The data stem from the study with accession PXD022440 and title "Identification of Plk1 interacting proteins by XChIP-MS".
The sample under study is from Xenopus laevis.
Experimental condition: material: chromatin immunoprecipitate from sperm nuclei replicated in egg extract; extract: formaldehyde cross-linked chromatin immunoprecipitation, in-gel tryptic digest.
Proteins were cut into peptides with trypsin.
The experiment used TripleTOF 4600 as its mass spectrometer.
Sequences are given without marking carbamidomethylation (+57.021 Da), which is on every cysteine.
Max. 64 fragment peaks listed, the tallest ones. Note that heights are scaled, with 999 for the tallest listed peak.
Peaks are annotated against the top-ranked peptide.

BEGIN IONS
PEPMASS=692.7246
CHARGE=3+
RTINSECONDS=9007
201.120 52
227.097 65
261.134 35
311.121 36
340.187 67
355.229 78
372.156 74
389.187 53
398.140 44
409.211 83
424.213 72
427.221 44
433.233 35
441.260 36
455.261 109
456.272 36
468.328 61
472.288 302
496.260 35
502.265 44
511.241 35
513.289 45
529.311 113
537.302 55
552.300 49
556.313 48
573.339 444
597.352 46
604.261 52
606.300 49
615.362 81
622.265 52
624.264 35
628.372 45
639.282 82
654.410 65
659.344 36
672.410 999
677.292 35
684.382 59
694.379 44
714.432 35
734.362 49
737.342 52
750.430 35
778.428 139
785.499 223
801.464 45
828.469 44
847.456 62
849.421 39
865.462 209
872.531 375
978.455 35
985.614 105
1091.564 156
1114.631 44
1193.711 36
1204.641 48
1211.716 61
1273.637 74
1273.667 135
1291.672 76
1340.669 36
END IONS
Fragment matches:
- 340.19: int PEL
- 355.23: b3
- 389.19: int QLM(ox)
- 398.14: int M(ox)YS
- 427.22: int SPEL
- 455.26: y4-NH3
- 468.33: b4
- 472.29: y4
- 556.31: y5-NH3
- 573.34: y5
- 597.35: b5-H2O
- 615.36: b5
- 654.41: y6-H2O
- 672.41: y6
- 750.43: a6
- 778.43: b6
- 785.50: y7
- 801.46: b7-CH4SO
- 847.46: b7-H2O
- 865.46: b7
- 872.53: y8
- 985.61: y9
- 1091.56: b9
- 1193.71: y11-H2O
- 1204.64: b10
- 1211.72: y11
- 1273.64: b11-H2O
- 1291.67: b11
Candidate: LIQLM(ox)YSPELSIVTPSLR
Est. probability: 0.99
Modified residues: oxidation on M5
Elemental formula: C94H158N22O28S
Theoretical neutral mass: 2075.1337 Da
Explained intensity: 69%
Backbone bonds with an ion: 11 of 17
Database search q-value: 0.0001
Precursor neutral mass: 2075.152 Da
Order not shown by the fragments: L1-Q3, P8-E9, P15-R18